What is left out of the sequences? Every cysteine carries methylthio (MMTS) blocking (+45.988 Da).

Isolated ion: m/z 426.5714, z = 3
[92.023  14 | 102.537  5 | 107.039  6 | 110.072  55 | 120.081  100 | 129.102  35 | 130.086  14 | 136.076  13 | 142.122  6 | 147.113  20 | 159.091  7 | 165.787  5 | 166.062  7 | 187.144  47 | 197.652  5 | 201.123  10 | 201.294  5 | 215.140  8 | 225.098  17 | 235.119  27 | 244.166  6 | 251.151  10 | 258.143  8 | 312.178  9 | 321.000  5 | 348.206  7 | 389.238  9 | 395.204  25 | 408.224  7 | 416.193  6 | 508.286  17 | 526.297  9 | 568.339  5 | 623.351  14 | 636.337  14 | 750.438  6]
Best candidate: HSAVLFPHIEK
Certainty: 0.99
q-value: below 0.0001
Species: Diaphorina citri
Measured neutral mass: 1276.692 Da
Peak annotations: 110.072 [Imm-H]; 120.081 [Imm-F]; 129.102 [y1-18]; 130.086 [y1-17]; 147.113 [y1]; 225.098 [b2]; 235.119 [int PH]; 251.151 [int HI]; 258.143 [y2-18]; 312.178 [y5^2]; 389.238 [y3]; 395.204 [b4]; 508.286 [b5]; 526.297 [y4]; 623.351 [y5]

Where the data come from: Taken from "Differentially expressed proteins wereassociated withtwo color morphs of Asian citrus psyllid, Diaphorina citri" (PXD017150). The sample was obtained from Diaphorina citri. The proteins had been digested by trypsin. Data acquired on Q Exactive.